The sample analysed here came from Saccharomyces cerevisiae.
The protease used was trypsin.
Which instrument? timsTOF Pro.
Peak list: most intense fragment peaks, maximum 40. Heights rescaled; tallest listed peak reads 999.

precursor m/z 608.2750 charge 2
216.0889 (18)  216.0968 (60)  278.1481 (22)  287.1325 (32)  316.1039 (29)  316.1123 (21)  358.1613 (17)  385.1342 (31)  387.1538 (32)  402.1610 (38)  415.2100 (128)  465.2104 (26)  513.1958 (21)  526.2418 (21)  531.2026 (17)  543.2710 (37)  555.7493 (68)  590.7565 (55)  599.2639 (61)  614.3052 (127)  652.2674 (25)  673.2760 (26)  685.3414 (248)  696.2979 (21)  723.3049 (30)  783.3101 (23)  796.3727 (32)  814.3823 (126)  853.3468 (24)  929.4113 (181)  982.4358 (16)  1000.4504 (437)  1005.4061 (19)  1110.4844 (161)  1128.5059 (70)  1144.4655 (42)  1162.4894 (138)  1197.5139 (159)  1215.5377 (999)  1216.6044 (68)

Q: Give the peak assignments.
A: 415.2100 y(3), 543.2710 y(4), 614.3052 y(5), 685.3414 y(6), 814.3823 y(7), 929.4113 y(8), 465.2104 y(8) 2+, 1000.4504 y(9), 1128.5059 y(10), 216.0968 b(2), 287.1325 b(3), 402.1610 b(4), 531.2026 b(5), 673.2760 b(7), 526.2418 y(4)-NH3, 796.3727 y(7)-H2O, 982.4358 y(9)-H2O, 555.7493 y(10)-H2O 2+, 385.1342 b(4)-NH3, 513.1958 b(5)-H2O, 599.2639 precursor-H2O 2+, 1215.5377 precursor, 316.1123 internal-ADE

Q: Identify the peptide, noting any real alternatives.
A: SQADEAAQHMK (firm, 99%)

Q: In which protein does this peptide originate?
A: SAGA complex/transcription factor TFIID complex subunit TAF6 (TAF6, P53040), residues 238 to 248.

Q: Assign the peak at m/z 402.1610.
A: m/z: 402.1610 | Ion: b(4) | Description: the first 4 residues (SQAD), charge 1+

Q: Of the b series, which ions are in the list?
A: b2, b3, b4, b5 and b7.